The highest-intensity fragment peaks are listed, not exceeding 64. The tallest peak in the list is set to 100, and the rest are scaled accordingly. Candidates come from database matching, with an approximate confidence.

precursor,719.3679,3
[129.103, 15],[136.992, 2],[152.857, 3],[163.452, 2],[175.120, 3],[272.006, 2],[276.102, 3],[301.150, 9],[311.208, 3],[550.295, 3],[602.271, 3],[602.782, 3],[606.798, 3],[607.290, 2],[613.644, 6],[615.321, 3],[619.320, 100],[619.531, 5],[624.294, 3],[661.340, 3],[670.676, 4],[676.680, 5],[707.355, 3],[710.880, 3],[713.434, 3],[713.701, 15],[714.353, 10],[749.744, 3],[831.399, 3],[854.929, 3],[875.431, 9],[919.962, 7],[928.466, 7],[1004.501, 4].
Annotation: y3 +PGQ at 301.150 | y8 at 928.466 | b3 +MGS at 276.102 | b10++ at 550.295 | y15-H2O++ at 875.431 | y18-NH3++ at 1004.501 | b16-NH3++ at 919.962 | parent-NH3+++ at 713.701
Call: MGSIVRNQGREWGRLDPGQ (confidence 60%)

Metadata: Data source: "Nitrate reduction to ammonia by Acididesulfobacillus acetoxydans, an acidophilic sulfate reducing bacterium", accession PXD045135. Origin (species): Acididesulfobacillus acetoxydans. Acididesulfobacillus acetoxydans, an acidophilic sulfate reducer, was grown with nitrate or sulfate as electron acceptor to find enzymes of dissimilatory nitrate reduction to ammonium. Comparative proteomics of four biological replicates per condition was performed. Sample conditions: strain: DSM 29876; material: cells; medium: anoxic basal medium with glycerol and yeast extract; time: mid-exponential phase; treatment: sulfate as electron acceptor (20 mM sulfate). Peptides were produced with trypsin as the protease. Mass spectrometer Orbitrap Exploris 480, fragmentation HCD.